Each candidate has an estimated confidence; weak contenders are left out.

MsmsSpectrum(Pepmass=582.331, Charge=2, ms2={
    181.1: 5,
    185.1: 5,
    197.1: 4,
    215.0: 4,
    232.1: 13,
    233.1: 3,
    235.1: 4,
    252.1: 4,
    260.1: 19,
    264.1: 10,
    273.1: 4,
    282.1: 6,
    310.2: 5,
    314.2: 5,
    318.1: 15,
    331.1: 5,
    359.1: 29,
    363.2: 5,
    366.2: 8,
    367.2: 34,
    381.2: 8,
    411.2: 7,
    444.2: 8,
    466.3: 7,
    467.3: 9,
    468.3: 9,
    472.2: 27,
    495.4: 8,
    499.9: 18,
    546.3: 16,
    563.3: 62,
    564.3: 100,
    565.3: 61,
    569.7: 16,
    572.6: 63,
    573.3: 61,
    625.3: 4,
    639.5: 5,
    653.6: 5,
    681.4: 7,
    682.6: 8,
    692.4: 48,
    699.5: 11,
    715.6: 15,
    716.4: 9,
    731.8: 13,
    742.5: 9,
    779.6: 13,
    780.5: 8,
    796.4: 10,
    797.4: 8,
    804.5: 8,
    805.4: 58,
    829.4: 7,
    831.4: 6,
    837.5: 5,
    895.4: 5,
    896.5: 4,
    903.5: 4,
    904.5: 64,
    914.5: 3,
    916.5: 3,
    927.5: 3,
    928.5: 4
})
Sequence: C(cam)VVILPDSVR(+6) [almost certain]
Chemical formula: C44[13C]6H88N14O15S | Theoretical neutral mass: 1162.6476 Da | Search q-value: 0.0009 | Source protein: Cystathionine beta-synthase (CBS, P35520) | Residues: 370-379 | Organism: Homo sapiens | Precursor neutral mass: 1162.647 Da | Residues the ladder does not order: C1-V2, L5-D7, S8-V9
What each peak is: [(181.1, "y1"), (367.2, "y3"), (692.4, "y6"), (805.4, "y7"), (904.5, "y8"), (260.1, "b2"), (359.1, "b3"), (472.2, "b4"), (797.4, "b7"), (232.1, "a2"), (331.1, "a3"), (444.2, "a4")]

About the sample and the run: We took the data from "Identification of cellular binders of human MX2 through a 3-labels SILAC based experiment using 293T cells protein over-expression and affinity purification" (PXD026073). The specimen is from Homo sapiens. The study searches for cellular proteins that bind the interferon-induced antiviral protein MX2 in human 293T cells. Tagged MX2, MX1, the MX2 R11-13A mutant, GFP or GFP fused to the MX2 amino-terminal domain, or empty vector were over-expressed in cells labelled by 3-plex SILAC, affinity purified, pooled and compared by binding protein ratios. Recorded for this sample: strain: 293T; material: cell lysate; extract: streptavidin affinity purification. Digestion of the proteins employed trypsin. The instrument used was LTQ Orbitrap Velos. Fragment tolerance: 0.5 m/z.